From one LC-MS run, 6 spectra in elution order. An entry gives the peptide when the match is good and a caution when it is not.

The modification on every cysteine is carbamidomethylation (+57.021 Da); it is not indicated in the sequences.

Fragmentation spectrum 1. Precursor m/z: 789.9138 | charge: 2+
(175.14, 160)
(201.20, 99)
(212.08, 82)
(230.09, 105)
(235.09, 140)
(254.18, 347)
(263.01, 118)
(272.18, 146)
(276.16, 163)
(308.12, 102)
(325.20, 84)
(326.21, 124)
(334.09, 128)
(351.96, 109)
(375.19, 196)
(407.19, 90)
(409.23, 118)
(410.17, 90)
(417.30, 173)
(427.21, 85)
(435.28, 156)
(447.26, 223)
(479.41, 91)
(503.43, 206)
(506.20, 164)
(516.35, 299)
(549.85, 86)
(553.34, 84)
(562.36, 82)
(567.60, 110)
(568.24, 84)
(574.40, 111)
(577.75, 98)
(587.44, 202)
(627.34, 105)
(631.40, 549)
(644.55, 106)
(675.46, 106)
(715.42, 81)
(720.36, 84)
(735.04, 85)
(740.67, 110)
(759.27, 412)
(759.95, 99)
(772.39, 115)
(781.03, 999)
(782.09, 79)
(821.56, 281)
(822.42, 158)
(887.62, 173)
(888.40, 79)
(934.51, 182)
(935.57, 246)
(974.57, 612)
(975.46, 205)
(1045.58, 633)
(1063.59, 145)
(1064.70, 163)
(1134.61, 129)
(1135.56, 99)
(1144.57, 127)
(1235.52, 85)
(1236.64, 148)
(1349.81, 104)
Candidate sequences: unknown

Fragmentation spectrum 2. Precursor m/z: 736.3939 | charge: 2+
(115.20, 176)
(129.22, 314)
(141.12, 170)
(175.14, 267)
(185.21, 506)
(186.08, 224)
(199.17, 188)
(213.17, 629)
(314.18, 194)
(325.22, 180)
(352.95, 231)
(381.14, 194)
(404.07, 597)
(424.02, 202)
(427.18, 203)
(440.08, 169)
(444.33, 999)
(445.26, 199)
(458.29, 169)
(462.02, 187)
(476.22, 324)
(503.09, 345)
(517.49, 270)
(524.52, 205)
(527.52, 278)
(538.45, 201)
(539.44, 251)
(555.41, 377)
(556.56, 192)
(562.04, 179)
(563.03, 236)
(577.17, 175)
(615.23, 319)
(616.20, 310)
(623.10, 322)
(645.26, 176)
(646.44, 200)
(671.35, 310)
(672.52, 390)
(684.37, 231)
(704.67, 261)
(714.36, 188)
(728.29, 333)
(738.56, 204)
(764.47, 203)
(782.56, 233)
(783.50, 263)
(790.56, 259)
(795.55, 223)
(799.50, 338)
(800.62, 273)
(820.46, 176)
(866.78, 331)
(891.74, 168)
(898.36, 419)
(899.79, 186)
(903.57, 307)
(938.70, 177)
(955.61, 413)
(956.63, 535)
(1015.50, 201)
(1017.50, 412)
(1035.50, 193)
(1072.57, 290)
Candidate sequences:
1. VLTSPAINVTDADR, probability 0.55
Ion assignments: y1 at 175.14, a2 at 185.21, b2 at 213.17, b3 at 314.18, y4-H2O at 458.29, y4 at 476.22, y5 at 577.17, prec-NH3(2+) at 728.29, y7 at 790.56, y8 at 903.57

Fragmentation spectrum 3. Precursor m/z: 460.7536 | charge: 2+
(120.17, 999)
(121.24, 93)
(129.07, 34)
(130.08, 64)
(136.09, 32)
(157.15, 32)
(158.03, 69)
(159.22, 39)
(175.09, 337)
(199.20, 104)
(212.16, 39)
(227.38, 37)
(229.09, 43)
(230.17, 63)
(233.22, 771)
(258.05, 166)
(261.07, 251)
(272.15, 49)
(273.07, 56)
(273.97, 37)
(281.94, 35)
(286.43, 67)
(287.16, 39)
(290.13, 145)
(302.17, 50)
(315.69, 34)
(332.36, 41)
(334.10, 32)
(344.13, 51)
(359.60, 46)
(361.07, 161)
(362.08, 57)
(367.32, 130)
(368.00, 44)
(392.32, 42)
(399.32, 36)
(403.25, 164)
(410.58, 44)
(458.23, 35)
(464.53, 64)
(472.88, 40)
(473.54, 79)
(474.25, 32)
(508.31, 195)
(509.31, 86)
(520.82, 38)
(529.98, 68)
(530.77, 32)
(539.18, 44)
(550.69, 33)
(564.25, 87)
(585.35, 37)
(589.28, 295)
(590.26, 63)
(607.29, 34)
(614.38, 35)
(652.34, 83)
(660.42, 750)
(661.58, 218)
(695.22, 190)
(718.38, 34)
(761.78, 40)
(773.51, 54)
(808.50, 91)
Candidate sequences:
1. FLAWLDR, probability 0.95
Modifications: none
Formula: C45H65N11O10
Cleavages seen: 5 of 6
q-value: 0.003
Ion assignments: y1-H2O at 157.15, y1-NH3 at 158.03, y1 at 175.09, a2 at 233.22, b2 at 261.07, y2-H2O at 272.15, y2-NH3 at 273.07, y2 at 290.13, y3 at 403.25, y4 at 589.28, y4 M+1 at 590.26, y5 at 660.42, y5 M+1 at 661.58, a6 at 718.38

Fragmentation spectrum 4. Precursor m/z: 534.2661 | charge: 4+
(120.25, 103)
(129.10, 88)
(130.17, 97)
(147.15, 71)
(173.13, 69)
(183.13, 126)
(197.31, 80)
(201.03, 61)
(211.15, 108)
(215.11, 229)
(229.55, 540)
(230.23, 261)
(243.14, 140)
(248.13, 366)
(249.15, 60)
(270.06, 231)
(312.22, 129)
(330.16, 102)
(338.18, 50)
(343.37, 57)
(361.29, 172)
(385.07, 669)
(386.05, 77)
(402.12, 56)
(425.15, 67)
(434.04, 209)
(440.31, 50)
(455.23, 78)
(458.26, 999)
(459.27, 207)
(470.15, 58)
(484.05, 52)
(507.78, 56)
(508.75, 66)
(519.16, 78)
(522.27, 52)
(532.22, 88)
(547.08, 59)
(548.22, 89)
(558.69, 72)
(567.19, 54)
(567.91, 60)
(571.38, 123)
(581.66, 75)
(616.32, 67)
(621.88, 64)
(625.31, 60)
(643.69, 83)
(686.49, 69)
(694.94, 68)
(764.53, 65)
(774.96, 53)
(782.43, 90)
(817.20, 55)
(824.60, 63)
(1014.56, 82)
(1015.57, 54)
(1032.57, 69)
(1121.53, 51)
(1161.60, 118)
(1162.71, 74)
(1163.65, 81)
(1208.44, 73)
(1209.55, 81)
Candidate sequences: no reliable match

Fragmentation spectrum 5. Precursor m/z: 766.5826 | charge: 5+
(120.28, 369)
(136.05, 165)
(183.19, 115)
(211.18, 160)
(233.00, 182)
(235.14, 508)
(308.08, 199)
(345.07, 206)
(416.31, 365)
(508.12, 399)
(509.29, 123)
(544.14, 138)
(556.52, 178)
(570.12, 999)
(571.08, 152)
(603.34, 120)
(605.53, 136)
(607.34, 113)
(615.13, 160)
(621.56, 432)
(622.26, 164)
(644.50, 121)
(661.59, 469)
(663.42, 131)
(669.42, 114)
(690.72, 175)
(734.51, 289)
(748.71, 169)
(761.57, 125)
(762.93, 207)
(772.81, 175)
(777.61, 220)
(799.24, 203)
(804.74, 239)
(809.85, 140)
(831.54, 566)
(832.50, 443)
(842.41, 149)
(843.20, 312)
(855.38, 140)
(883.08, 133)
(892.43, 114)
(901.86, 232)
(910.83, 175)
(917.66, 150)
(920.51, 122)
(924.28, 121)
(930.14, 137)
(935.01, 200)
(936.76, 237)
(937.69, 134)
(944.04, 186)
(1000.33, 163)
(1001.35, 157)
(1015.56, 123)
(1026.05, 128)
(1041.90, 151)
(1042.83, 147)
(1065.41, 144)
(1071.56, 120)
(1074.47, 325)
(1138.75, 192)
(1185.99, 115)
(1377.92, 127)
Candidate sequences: no peptide assigned

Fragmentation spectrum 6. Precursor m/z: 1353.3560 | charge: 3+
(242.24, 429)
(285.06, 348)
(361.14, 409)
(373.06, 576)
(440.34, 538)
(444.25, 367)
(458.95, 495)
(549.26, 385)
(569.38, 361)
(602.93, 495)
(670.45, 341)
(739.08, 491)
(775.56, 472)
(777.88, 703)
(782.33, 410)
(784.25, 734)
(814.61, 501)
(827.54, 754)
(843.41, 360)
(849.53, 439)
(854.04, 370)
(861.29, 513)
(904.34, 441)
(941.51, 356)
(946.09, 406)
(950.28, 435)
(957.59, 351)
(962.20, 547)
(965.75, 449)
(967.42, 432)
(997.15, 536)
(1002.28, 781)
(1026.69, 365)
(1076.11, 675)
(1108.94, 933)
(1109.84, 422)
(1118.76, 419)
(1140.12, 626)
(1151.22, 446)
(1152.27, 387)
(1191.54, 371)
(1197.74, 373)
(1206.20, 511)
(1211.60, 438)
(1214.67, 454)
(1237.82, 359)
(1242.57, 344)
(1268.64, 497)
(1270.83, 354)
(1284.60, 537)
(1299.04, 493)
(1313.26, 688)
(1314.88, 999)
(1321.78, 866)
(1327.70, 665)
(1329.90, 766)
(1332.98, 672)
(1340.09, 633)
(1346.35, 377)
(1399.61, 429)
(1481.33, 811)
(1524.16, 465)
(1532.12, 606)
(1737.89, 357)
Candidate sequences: no reliable match

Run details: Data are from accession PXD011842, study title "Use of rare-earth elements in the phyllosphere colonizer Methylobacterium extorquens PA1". Organism: Methylorubrum extorquens PA1. Sample details: strain: PA1; material: bacterial cells. Digested with trypsin. Spectra were acquired by HCD fragmentation; the instrument was Orbitrap Fusion. Fragments were measured at unit resolution, so match them within 0.5 m/z.